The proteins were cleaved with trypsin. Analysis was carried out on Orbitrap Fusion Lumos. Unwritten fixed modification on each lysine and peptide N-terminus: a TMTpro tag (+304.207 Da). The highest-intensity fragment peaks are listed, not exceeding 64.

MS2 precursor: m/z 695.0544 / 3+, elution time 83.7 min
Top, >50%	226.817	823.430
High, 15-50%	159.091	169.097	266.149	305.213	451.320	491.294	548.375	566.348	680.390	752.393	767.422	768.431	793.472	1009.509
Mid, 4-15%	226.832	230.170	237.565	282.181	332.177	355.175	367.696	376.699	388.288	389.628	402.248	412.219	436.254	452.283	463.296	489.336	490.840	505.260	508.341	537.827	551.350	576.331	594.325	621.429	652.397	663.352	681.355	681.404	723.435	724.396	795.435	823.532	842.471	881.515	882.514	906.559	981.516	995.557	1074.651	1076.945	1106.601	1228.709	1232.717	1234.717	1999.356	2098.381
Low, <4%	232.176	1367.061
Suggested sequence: MSASAAWPALLNDK
Estimated confidence: 0.99
Modified residues: only the fixed ones | Explained intensity: 55% | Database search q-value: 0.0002 | Residues whose order the peaks leave open: S2-A3, P8-A9
Fragment matches:
- imm. W, 159.091
- internal PA, 169.097
- internal PAL, 282.181
- tag ion, 305.213
- internal AWP, 355.175
- b1, 436.254
- y1, 451.320
- y7^2+, 537.827
- y2, 566.348
- b3, 594.325
- b4-18, 663.352
- y3, 680.390
- b4, 681.355
- a5, 724.396
- b5, 752.393
- y4, 793.472
- a6, 795.435
- b6, 823.430
- y5, 906.559
- a7, 981.516
- b7, 1009.509
- y7, 1074.651